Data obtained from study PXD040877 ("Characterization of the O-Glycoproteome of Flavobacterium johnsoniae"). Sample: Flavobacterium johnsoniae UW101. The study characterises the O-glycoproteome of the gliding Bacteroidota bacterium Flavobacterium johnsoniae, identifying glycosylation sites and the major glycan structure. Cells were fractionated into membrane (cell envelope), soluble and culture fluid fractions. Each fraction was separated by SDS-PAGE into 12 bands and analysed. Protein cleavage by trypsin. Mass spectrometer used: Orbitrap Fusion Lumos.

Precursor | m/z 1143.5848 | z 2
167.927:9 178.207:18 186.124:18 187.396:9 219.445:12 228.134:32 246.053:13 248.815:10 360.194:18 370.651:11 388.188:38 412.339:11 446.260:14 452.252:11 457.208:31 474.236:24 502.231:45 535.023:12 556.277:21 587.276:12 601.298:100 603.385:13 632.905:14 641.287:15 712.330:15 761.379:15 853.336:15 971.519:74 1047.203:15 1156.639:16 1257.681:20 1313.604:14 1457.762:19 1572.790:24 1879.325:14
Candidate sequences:
* [Gln->pyro-Glu]-QYLNVLDAETGKPIWEDAIK - secure
Modifications: cyclisation to pyroglutamate on the N-terminus
Matched intensity: 63%
Cleavages seen: 10 of 19
Taxon: Flavobacterium johnsoniae
Annotation: 186.12 = internal GK, 228.13 = internal LN, 360.19 = a3, 388.19 = b3, 446.26 = y4, 474.24 = a4, 502.23 = b4, 601.30 = b5, 712.33 = internal PIWEDA, 761.38 = y6, 971.52 = y8, 1156.64 = y10, 1257.68 = y11, 1457.76 = y13, 1572.79 = y14